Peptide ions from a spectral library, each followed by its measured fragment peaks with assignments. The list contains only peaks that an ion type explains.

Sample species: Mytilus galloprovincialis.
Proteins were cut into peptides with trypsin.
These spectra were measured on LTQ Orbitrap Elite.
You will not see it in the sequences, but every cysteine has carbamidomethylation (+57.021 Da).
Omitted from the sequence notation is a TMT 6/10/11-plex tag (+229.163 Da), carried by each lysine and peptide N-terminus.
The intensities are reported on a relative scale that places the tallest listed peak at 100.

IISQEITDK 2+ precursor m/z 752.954
101.0709, 2 = imm(Q)
230.1703, 100 = cleaved tag
315.2593, 20 = a1
343.2543, 28 = b1
376.2758, 23 = y1
428.3428, 4 = a2
456.3380, 11 = b2
491.3028, 5 = y2
515.3762, 1 = a3
543.3681, 5 = b3
592.3517, 8 = y3
671.4259, 6 = b4
705.4286, 3 = y4
772.4717, 5 = a5
800.4716, 13 = b5
834.4688, 4 = y5
1049.5718, 7 = y7
1129.6149, 3 = b8
1162.6371, 3 = y8
Confidence: 99%

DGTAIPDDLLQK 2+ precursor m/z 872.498
230.1700, 88 = cleaved tag
328.1135, 26 = int(PDD)
345.1972, 23 = b1
374.2245, 5 = a2
376.2749, 28 = y1
402.2194, 4 = b2
441.1983, 13 = int(IPDD)
475.2715, 16 = a3
487.3084, 5 = y2-NH3
503.2665, 42 = b3
504.3351, 18 = y2
546.3076, 36 = a4
554.2814, 4 = int(PDDLL)
556.2943, 5 = b4-H2O
574.3032, 100 = b4
617.4170, 9 = y3
659.3937, 26 = a5
687.3869, 35 = b5
730.5037, 13 = y4
845.5327, 9 = y5
899.4673, 10 = b7
1014.4905, 15 = b8
1040.5729, 7 = y7-NH3
1057.6090, 32 = y7
Confidence: 99%

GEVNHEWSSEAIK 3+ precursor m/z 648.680
102.0539, 2 = imm(E)
110.0710, 64 = imm(H)
159.0915, 12 = imm(W)
217.0816, 2 = int(SE)
224.1140, 2 = int(NH-CO)
230.1701, 15 = cleaved tag
239.1136, 2 = int(HE-CO)
249.0980, 1 = int(HE-H2O)
252.1084, 2 = int(NH)
267.1081, 2 = int(HE)
287.1914, 2 = b1
288.1192, 1 = int(SEA)
375.1506, 2 = int(SSEA)
375.1907, 2 = b5-NH3++
376.2754, 23 = y1
388.2391, 4 = a2
416.2340, 15 = b2
487.3072, 7 = a3
489.3591, 13 = y2
515.3019, 21 = b3
560.3962, 13 = y3
601.3502, 12 = a4
629.3450, 100 = b4
689.4400, 6 = y4
738.4080, 14 = a5
749.3765, 2 = b5-NH3
766.4030, 17 = b5
776.4705, 10 = y5
845.4937, 1 = y6-H2O
863.5039, 15 = y6
867.4493, 1 = a6
895.4413, 13 = b6
1049.5762, 7 = y7
1168.5562, 1 = b8
Confidence: 99%